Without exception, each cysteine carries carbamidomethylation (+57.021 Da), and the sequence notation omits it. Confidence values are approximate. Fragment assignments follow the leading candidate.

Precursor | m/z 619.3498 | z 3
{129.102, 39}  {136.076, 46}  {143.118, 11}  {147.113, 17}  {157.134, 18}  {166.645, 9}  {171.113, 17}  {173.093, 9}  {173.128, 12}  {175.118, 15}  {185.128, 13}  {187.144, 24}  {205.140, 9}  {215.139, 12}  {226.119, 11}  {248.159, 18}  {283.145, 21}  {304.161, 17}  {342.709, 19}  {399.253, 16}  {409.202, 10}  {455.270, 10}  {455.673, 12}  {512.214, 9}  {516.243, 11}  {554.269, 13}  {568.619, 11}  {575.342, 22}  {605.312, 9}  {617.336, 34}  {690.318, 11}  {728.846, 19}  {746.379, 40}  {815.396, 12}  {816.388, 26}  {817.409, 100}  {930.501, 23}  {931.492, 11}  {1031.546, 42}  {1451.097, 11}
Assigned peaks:
m/z 175.118: y1
m/z 226.119: b2-NH3
m/z 617.336: y5
m/z 746.379: y6
m/z 817.409: y7
m/z 930.501: y8
m/z 1031.546: y9
Peptide: NKKNNILTIAESLNQR [0.90]
Mods: none | Formula: C78H138N26O26 | Calculated monoisotopic mass: 1855.0276 Da | Precursor mass error: +0.0 ppm | Explained intensity: 33% | Backbone bonds with an ion: 6 of 15 | From protein: Phytanoyl-CoA dioxygenase (BATR1942_20830, A0ABM5M4N1) | Protein's organism: Bacillus atrophaeus | Measured neutral mass: 1855.028 Da | Order not fixed by the main ion series: N1-L7, S12-Q15

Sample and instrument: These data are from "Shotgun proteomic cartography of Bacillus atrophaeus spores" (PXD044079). The sample derives from Bacillus atrophaeus ATCC 9372. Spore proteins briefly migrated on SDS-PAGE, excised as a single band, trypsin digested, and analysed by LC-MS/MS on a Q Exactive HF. Proteolysis was carried out with trypsin. Tandem mass spectra were obtained on Q Exactive HF.